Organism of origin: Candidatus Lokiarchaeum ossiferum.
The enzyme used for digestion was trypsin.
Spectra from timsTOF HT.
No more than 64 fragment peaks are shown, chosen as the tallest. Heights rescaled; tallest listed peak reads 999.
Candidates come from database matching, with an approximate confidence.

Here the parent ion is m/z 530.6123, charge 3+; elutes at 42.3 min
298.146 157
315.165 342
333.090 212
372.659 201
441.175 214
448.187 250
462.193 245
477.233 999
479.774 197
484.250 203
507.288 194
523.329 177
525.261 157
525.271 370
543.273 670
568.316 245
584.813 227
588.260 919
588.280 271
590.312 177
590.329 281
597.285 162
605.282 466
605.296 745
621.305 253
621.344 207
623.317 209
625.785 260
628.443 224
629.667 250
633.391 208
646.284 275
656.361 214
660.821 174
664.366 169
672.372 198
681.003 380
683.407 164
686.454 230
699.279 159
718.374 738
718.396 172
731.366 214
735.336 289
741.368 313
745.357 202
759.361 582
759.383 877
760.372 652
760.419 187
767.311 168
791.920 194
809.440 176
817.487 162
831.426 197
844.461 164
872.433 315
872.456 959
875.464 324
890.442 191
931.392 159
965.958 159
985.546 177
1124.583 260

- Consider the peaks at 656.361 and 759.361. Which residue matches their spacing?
  Gap: 103.000 | Match: cysteine (C) | Residue mass: 103.009

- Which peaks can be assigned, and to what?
  b3 at 315.165 | y5 at 477.233 | b5-18 at 525.271 | b5 at 543.273 | y6-17 at 588.260 | y6 at 605.282 | b6 at 656.361 | y7 at 718.374 | y14^2 at 731.366 | b7-18 at 741.368 | b7 at 759.361 | a8 at 844.461 | b8 at 872.456 | b9 at 985.546

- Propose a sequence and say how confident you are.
  KGELDICIIQGSEGK (99%)

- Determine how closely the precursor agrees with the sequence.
  The error is +1.3 ppm relative to the theoretical m/z of 530.6116.